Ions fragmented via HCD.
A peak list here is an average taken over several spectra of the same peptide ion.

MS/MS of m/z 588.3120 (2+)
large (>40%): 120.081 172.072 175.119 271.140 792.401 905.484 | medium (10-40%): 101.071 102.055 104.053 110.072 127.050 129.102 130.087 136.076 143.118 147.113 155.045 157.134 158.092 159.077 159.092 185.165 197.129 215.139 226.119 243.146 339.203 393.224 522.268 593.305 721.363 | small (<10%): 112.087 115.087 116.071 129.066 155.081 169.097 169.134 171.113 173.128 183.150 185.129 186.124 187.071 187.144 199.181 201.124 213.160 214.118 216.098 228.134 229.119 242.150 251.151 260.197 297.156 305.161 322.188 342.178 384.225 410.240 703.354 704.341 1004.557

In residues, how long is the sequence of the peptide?
Residues: 11.

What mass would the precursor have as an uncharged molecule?
1174.609 Da [(m/z − 1.00728) × 2].

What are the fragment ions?
172.072 (b2) | 792.401 (y7) | 271.140 (b3) | 905.484 (y8) | 175.119 (y1) | 120.081 (immonium F) | 721.363 (y6) | 593.305 (y5) | 243.146 (a3) | 101.071 (immonium Q) | 155.045 (b2-NH3) | 393.224 (y3) | 102.055 (immonium E) | 185.165 (int VL-CO) | 522.268 (y4) | 157.134 (int LA-CO) | 158.092 (y1-NH3) | 1004.557 (y9) | 213.160 (int VL) | 185.129 (int LA) | 704.341 (y6-NH3) | 214.118 (int NV) | 186.124 (int NV-CO) | 703.354 (y6-H2O) | 322.188 (y2) | 305.161 (y2-NH3) | 112.087 (immonium R-NH3) | 384.225 (b4) | 297.156 (y5²⁺)

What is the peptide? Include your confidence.
GNVLAQAEAFR (high)

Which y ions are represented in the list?
y1, y2, y3, y4, y5, y6, y7, y8 and y9.

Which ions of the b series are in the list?
b2, b3 and b4.